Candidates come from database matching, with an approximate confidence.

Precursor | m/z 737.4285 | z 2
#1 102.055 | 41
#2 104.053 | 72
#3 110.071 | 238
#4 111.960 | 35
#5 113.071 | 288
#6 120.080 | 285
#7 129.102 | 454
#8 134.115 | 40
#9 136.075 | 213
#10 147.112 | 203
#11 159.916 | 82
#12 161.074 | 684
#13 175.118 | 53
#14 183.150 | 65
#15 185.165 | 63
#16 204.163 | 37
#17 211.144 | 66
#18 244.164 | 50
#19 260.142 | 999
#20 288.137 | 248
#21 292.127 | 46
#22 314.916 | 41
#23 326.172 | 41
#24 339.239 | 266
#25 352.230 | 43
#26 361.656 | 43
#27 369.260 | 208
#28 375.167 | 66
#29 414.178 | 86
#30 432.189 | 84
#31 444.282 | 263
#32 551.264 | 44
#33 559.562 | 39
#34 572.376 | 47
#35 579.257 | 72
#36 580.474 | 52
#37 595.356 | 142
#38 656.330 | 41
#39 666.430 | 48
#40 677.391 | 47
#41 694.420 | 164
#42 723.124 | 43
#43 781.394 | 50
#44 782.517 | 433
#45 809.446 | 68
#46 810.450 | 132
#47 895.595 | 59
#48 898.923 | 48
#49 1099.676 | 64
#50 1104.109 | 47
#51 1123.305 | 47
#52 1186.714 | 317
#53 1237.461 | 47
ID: [+57.0215]-MVSGFIPLKPTVK, 70%
Neutral mass: 1472.842 Da
Marked peaks:
#1 102.055 | 41 ?
#2 104.053 | 72 imm. M
#3 110.071 | 238 ?
#4 111.960 | 35 ?
#5 113.071 | 288 ?
#6 120.080 | 285 imm. F
#7 129.102 | 454 y1-18
#8 134.115 | 40 ?
#9 136.075 | 213 ?
#10 147.112 | 203 y1
#11 159.916 | 82 ?
#12 161.074 | 684 a1
#13 175.118 | 53 ?
#14 183.150 | 65 internal IP-28
#15 185.165 | 63 ?
#16 204.163 | 37 ?
#17 211.144 | 66 internal IP
#18 244.164 | 50 ?
#19 260.142 | 999 a2
#20 288.137 | 248 b2
#21 292.127 | 46 internal SGF
#22 314.916 | 41 ?
#23 326.172 | 41 ?
#24 339.239 | 266 internal PLK
#25 352.230 | 43 ?
#26 361.656 | 43 ?
#27 369.260 | 208 ?
#28 375.167 | 66 b3
#29 414.178 | 86 b4-18
#30 432.189 | 84 b4
#31 444.282 | 263 y4
#32 551.264 | 44 a5
#33 559.562 | 39 ?
#34 572.376 | 47 y5
#35 579.257 | 72 b5
#36 580.474 | 52 ?
#37 595.356 | 142 ?
#38 656.330 | 41 ?
#39 666.430 | 48 ?
#40 677.391 | 47 ?
#41 694.420 | 164 ?
#42 723.124 | 43 ?
#43 781.394 | 50 ?
#44 782.517 | 433 y7
#45 809.446 | 68 ?
#46 810.450 | 132 ?
#47 895.595 | 59 y8
#48 898.923 | 48 ?
#49 1099.676 | 64 y10
#50 1104.109 | 47 ?
#51 1123.305 | 47 ?
#52 1186.714 | 317 y11
#53 1237.461 | 47 ?

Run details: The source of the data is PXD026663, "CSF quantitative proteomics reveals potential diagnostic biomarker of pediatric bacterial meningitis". Sample organism: Homo sapiens. Conditions of this sample: material: cerebrospinal fluid. Proteolysis: trypsin. Measured on Q Exactive. Fragment m/z values are singly charged equivalents where a charge could be assigned, and as recorded otherwise.